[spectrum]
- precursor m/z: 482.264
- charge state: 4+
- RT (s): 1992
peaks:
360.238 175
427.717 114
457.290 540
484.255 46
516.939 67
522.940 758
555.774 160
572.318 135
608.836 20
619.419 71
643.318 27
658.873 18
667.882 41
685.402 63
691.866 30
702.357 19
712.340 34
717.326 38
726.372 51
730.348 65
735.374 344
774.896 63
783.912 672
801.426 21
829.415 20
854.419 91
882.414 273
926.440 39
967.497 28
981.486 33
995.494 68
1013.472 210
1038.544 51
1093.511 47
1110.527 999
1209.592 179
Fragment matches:
- y3+, 360.238
- y5+, 572.318
- y6+, 685.402
- y12++, 691.866
- y14+++, 522.940
- b4+, 457.290
- b13++, 735.374
- b14++, 783.912
- b13-H2O++, 726.372
- b14-H2O++, 774.896
Rank 1: FLVPSYRGSSFLDPKGR 90%
Chemical formula: C89H136N24O24 | Calculated mass: 1925.0159 Da | Matched intensity: 50% | Bonds covered: 7 of 16 | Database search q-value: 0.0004

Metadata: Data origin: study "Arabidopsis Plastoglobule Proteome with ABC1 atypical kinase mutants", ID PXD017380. In terms of species, the sample is from Arabidopsis thaliana. The sample: strain: Col-0; time: 2.5 weeks growth; medium: soil, 16 hour photoperiod. The digest was prepared with trypsin. Instrument | Q Exactive.